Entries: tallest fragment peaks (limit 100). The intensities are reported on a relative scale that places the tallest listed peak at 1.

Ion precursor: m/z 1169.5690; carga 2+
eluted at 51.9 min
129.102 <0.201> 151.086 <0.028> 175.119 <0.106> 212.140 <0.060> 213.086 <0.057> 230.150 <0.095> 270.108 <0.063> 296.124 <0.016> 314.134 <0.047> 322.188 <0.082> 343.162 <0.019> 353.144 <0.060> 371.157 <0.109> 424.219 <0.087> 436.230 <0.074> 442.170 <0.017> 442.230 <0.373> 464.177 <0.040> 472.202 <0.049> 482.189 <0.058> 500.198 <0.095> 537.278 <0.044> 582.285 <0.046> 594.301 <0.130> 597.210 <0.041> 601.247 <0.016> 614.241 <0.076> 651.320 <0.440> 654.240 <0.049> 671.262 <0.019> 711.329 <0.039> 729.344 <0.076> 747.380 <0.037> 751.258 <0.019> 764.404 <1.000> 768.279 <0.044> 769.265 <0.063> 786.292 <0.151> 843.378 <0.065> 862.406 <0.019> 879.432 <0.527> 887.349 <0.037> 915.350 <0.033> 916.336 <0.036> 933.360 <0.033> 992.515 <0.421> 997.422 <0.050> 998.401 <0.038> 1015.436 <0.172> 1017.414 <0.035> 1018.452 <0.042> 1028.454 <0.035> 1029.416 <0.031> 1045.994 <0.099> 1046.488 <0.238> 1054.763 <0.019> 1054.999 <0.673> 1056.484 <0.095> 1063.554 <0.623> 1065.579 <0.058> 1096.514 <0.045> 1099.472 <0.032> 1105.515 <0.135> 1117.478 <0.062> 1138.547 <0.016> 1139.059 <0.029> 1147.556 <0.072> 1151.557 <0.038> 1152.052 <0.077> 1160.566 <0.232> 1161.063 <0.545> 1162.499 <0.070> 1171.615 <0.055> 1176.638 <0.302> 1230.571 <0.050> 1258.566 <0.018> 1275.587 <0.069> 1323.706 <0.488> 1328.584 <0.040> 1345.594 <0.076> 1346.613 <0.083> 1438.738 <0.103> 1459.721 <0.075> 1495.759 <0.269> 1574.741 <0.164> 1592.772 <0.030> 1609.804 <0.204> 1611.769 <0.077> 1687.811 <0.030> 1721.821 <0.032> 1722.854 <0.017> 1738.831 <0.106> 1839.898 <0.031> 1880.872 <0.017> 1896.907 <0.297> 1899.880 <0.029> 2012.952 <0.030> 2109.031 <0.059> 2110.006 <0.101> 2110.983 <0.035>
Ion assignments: 175.119 y1, 322.188 y2, 436.230 y3, 537.278 y4, 594.301 y5, 651.320 y6, 764.404 y7, 879.432 y8, 992.515 y9, 1063.554 y10, 1176.638 y11, 1323.706 y12, 1438.738 y13, 1495.759 y14, 843.378 b8, 1015.436 b10, 1162.499 b11, 1275.587 b12, 1346.613 b13, 1459.721 b14, 1574.741 b15, 1687.811 b16, 747.380 y7-NH3, 862.406 y8-NH3, 997.422 b10-H2O, 998.401 b10-NH3, 1258.566 b12-NH3, 1160.566 prec-H2O++, 1161.063 prec-NH3++, 213.086 internal PD, 270.108 internal PDG, 296.124 internal TPD-H2O, 314.134 internal TPD, 343.162 internal DLGG, 371.157 internal TPDG, 500.198 internal PDGTE
Interpretation: (carb)-ATPDGTEKGDFLALDLGGTNFR (prob. 0.98)
Mods: carbamylation on the N-terminus; Precursor mass error: -0.1 ppm; Share of listed intensity explained: 57%; Backbone bonds with an ion: 14 of 21; Protein match: Hexokinase-2 (HK2, P52789); Taxon: Homo sapiens; Precursor neutral mass: 2337.123 Da; Residues the ladder does not order: A1-K8

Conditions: The sample derives from Homo sapiens. MS/MS fragmentation: HCD.